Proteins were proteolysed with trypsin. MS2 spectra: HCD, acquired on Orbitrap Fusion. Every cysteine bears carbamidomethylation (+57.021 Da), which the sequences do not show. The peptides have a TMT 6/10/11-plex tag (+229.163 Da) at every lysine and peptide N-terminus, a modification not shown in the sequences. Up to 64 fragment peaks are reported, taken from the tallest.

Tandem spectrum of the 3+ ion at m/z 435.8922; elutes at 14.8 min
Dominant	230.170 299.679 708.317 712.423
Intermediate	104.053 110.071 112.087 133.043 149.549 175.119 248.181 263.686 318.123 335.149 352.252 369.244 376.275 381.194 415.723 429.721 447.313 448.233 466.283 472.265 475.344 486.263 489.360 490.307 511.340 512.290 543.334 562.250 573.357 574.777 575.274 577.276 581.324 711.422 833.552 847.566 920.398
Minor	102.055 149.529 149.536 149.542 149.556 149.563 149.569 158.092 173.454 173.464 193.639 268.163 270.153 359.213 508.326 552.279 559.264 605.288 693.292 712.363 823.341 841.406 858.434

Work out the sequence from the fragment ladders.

Precursor m/z 435.8922, charge 3+, neutral mass 1304.655 Da.

y ladder (C-terminus first), start = water + proton (19.018):
y1 175.119: +156.101 = R
y2 335.149: +160.030 = C(+57.02)
y3 448.233: +113.084 = L/I
y4 577.276: +129.043 = E
y5 708.317: +131.041 = M
y6 823.341: +115.024 = tentatively D
y7 920.398: +97.057 = P
From the last y ion to the whole peptide (MH+): 385.26 = R with the terminal +229.16

These steps get as far as RP<gap 115.024>MELCR, leaving the gaps open. Read L as L or I.

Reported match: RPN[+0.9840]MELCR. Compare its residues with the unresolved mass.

N[+0.9840] accounts for the 115.024 gap (calc. 115.027).
Whole peptide: calculated 1304.653 Da, measured 1304.655.

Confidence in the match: confident, 99%
Annotated peaks: 102.055 -> Imm-E; 104.053 -> Imm-M; 112.087 -> Imm-R-NH3; 133.043 -> Imm-C(cam); 158.092 -> y1-NH3; 175.119 -> y1; 193.639 -> b1++; 230.170 -> cleaved tag; 299.679 -> b3++; 318.123 -> y2-NH3; 335.149 -> y2; 429.721 -> b5++; 448.233 -> y3; 486.263 -> b6++; 559.264 -> y4-H2O; 577.276 -> y4; 581.324 -> b3-NH3; 708.317 -> y5; 712.363 -> b4-NH3; 823.341 -> y6; 841.406 -> b5-NH3; 858.434 -> b5; 920.398 -> y7